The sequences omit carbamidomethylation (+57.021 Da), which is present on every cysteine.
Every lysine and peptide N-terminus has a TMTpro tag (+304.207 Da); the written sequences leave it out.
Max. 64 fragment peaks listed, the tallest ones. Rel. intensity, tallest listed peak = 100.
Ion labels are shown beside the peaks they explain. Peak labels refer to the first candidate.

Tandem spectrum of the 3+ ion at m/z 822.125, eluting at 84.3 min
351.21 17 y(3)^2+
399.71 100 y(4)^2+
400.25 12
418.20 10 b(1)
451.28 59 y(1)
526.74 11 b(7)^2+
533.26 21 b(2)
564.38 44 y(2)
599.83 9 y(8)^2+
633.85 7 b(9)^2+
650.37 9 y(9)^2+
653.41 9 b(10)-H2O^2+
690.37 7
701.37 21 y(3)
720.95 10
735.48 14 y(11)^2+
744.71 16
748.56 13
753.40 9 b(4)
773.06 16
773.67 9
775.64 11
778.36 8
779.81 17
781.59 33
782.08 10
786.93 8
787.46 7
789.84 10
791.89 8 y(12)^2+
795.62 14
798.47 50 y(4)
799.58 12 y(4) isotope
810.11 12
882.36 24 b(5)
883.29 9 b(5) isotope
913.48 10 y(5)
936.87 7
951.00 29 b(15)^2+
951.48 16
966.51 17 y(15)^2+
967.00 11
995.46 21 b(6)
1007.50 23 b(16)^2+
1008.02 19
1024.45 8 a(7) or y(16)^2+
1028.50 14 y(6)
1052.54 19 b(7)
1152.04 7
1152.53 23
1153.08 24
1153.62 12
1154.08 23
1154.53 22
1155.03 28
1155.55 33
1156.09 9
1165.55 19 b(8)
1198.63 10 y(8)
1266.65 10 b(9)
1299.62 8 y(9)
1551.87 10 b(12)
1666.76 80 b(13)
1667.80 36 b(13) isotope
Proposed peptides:
1. IDGYEIGLTGLDDPHIK (near certain, 99%)
Monoisotopic mass: 2463.3506 Da
Bonds covered: 14 of 16
Protein match: Putative secreted protein (KY5_4328c, A0A291QCW4)
Species: Streptomyces formicae
Order taken from the database: G3-Y4, G10-L11

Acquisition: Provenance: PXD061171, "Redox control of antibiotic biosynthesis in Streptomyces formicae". Material from Streptomyces formicae was analysed. Sample details: material: whole-cell biomass; medium: SFM agar; time: 5 days growth. The sample was digested using trypsin. Which instrument and fragmentation? Orbitrap Eclipse and CID. Expect fragment mass errors of up to 0.5 m/z.